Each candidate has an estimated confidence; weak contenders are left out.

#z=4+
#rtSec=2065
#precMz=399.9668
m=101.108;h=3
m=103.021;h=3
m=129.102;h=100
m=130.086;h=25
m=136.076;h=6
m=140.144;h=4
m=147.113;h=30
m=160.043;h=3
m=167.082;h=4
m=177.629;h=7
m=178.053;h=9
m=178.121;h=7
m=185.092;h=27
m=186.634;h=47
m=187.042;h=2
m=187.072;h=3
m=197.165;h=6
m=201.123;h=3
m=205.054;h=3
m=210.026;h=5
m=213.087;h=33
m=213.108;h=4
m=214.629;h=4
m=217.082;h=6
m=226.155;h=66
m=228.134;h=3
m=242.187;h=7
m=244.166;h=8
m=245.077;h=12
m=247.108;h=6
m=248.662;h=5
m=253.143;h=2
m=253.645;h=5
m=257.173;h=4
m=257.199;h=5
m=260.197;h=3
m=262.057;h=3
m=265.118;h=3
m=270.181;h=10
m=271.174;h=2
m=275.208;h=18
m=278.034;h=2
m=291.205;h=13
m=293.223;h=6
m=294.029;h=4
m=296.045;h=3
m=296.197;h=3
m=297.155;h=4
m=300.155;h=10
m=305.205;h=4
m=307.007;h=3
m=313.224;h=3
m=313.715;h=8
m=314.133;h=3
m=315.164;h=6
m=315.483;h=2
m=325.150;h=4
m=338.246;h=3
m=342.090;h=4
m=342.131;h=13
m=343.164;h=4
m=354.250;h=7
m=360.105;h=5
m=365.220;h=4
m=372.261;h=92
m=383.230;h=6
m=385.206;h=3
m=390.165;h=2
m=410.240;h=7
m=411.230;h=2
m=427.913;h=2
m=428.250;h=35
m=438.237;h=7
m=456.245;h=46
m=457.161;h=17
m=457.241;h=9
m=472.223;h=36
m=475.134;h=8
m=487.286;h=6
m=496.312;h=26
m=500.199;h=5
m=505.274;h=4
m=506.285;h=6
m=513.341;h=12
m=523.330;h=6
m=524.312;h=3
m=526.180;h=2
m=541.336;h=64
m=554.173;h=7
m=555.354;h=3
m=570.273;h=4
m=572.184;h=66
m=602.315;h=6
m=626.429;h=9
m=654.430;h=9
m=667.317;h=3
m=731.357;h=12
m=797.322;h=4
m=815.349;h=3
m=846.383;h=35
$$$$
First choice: IKADLIPDEDDPKK
Confidence: almost certain
Lower-ranked matches: none in contention
Molecular formula: C70H117N17O25
Mass error: -1.6 ppm
Explained intensity: 57%
Order not shown by the fragments: I1-K2
What each peak is:
129.102: y1-H2O
372.261: y3
572.184: int(PDEDD)
541.336: b5
186.634: y3²⁺
472.223: y8²⁺
428.250: b4
846.383: y7
147.113: y1
130.086: y1-NH3
275.208: y2
342.131: int(PDE)
731.357: y6
513.341: a5
300.155: int(ADL)
475.134: int(DEDD)
178.121: y3-NH3²⁺
410.240: b4-H2O
242.187: b2
354.250: y3-H2O
487.286: y4
602.315: y5
523.330: b5-H2O
360.105: int(DED)
257.199: y2-H2O
214.629: b4²⁺
313.224: b3
101.108: immonium K
524.312: b5-NH3
296.197: b3-NH3
271.174: b5²⁺

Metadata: Digestion protease: trypsin. Fragmentation was carried out by HCD, with Q Exactive as the instrument.